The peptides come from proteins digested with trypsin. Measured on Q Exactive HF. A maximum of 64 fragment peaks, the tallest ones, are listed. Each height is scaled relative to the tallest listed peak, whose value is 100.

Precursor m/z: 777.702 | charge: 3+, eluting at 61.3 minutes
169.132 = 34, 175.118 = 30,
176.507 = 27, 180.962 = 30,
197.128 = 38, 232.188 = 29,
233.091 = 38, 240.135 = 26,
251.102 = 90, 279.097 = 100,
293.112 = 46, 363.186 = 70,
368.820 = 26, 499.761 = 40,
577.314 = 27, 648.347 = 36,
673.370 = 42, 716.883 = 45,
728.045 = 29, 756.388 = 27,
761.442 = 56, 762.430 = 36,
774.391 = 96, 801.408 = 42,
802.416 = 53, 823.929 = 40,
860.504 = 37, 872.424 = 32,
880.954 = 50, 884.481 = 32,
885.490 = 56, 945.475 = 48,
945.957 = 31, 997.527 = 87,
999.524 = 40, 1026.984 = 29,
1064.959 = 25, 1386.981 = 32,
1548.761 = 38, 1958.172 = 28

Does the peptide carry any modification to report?
No, none.

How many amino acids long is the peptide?
21 residues long.

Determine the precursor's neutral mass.
2330.084 Da, calculated as (m/z − 1.00728) × 3.

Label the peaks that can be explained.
{"y3+ +SEK": 363.186, "y5+ +TL": 577.314, "y6+ +A": 648.347, "y7+ +I": 761.442, "y8+ +V": 860.504, "y13++": 673.370, "y14++ +S": 716.883, "y15++ +D": 774.391, "y16++ +V": 823.929, "y17++ +N": 880.954, "y18++ +E": 945.475, "b2+ +YD": 279.097, "a2+": 251.102, "internal YE": 293.112}

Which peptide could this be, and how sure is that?
* YDYENVDSDGANKVIATLSEK, probability 99%

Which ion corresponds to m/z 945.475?
m/z: 945.475 | Ion: y18++ | Description: the last 18 residues (ENVDSDGANKVIATLSEK), charge 2+

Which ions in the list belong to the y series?
y3, y5, y6, y7, y8, y13, y14, y15, y16, y17 and y18.

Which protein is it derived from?
Phosphoglucomutase (ASPBRDRAFT_26569, A0A1L9UWS2), residues 425 to 445.